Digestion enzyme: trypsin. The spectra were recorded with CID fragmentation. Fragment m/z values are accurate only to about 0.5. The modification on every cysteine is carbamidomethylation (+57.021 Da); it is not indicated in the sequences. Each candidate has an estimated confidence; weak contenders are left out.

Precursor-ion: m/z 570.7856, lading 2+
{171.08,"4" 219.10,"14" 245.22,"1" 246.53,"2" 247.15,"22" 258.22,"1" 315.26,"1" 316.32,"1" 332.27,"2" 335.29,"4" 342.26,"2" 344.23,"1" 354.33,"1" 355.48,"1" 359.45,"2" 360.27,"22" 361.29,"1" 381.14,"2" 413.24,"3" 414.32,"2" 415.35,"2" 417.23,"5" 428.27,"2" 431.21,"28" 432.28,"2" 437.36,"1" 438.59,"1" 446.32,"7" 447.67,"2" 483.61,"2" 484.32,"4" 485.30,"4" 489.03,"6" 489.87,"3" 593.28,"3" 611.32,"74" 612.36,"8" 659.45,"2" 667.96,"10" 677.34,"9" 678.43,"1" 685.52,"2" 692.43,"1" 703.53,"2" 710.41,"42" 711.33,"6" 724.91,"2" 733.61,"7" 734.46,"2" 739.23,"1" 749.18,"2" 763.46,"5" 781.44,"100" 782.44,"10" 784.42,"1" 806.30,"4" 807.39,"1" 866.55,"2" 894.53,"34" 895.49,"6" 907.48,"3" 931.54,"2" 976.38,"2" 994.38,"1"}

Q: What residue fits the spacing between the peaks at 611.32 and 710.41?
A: Between the peaks lies a gap of 99.09, matching valine (V), for which the residue mass is 99.07.

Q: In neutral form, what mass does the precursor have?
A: 1139.557 Da = 2 × (m/z − 1.00728).

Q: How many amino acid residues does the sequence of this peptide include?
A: 10 residues in total.

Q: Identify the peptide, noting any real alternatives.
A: DMIAVFETSK
Match confidence: 99%
Lower-ranked matches: none

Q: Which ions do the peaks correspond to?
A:
335.29,y3
611.32,y5
710.41,y6
781.44,y7
894.53,y8
247.15,b2
360.27,b3
431.21,b4
677.34,b6
806.30,b7
907.48,b8
446.32,y4-18
593.28,y5-18
763.46,y7-18
413.24,b4-18
659.45,b6-18
976.38,b9-18
219.10,a2
361.29,b3 M+1
432.28,b4 M+1
612.36,y5 M+1
678.43,b6 M+1
711.33,y6 M+1
782.44,y7 M+1
807.39,b7 M+1
895.49,y8 M+1

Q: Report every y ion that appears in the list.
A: y3, y5, y6, y7 and y8.

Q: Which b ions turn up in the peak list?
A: b2, b3, b4, b6, b7 and b8.